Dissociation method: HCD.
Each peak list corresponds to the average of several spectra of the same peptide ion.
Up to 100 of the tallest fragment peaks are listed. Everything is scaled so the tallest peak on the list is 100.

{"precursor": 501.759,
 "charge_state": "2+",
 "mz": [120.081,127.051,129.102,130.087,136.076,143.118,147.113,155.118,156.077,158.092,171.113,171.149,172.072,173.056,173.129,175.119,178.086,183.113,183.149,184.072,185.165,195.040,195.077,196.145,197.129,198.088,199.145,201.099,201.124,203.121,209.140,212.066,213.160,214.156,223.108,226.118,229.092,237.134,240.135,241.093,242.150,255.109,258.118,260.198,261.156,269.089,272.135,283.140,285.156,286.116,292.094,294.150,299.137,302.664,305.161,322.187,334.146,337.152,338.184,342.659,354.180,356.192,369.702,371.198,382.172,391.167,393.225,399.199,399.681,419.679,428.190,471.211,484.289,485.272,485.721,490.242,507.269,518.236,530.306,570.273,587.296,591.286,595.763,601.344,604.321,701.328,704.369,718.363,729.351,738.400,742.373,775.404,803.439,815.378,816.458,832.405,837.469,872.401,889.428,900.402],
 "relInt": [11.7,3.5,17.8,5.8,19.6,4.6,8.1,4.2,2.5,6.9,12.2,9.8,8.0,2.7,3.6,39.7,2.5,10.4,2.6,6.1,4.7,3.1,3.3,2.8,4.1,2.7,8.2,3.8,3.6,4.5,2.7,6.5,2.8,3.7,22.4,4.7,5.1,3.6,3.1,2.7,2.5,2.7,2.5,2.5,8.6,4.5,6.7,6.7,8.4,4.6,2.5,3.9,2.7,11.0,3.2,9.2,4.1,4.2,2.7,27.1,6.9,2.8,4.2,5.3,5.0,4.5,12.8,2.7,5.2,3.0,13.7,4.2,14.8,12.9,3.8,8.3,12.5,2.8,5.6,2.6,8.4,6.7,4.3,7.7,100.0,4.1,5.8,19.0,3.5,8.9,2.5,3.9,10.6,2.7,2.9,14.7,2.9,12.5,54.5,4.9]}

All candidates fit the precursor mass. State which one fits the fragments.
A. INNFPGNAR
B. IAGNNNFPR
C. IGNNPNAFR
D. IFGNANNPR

Option C. b and y ions matched to peaks: 3 for A, 4 for B, 12 for C and 4 for D.

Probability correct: 99%
Fragment ions: y1+ +R = 175.119 | y2+ +F = 322.187 | y3+ +A = 393.225 | y4+ +N = 507.269 | y5+ +P = 604.321 | y5++ = 302.664 | y6+ +N = 718.363 | y7+ +N = 832.405 | y8+ +G = 889.428 | b2+ +IG = 171.113 | b3+ +N = 285.156 | b4+ +N = 399.199 | y1-NH3+ = 158.092 | y2-NH3+ = 305.161 | y4-NH3+ = 490.242 | y5-NH3+ = 587.296 | y5-NH3++ = 294.150 | y7-NH3+ = 815.378 | y8-NH3+ = 872.401 | b4-NH3+ = 382.172 | a2+ = 143.118 | internal-GN = 172.072 | internal-NN-CO = 201.099 | internal-NN = 229.092 | internal-PNA = 283.140 | internal-GNN = 286.116 | imm. F = 120.081